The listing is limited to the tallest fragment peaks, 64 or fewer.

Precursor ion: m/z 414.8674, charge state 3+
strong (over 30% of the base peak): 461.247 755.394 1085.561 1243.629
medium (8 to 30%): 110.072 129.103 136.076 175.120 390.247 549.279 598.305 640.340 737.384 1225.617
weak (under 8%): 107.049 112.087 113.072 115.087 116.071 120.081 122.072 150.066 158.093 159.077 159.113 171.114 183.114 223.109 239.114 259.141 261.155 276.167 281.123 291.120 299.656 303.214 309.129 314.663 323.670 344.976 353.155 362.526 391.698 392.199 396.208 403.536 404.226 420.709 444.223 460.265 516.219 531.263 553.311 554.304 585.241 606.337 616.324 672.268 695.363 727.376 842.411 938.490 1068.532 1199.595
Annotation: 175.120 y(1) +R; 303.214 y(2) +K; 390.247 y(3) +S; 553.311 y(4) +Y; 640.340 y(5) +S; 727.376 y(6) +S; 239.114 b(2) +HT; 353.155 b(3) +N; 516.219 b(4) +Y; 158.093 y(1)-NH3; 585.241 b(5)-H2O; 672.268 b(6)-H2O; 110.072 H immonium; 112.087 R-NH3 immonium; 136.076 Y immonium
Sequences that fit: {"HTNYSSYSKR": "almost certain, 99%"}
Mods: none | Theoretical neutral mass: 1241.5789 Da | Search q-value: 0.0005 | Protein match: Retinoic acid-induced protein 1 (RAI1, Q7Z5J4) | Stretches of unproven order: H1-T2
Probably mixed in: GTFRSPHGQTR [z=3] - 159.077 b(2); 276.167 y(2); 404.226 y(3); 461.247 y(4); 549.279 b(5); 598.305 y(5); 695.363 y(6); 938.490 y(8); 1085.561 y(9)

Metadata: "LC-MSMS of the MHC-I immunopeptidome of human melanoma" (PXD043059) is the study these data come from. Sample from Homo sapiens. Experimental condition: extract: MHC class I immunoprecipitated peptides. These peptides were analyzed without prior protease digestion. Instrument of acquisition: orbitrap.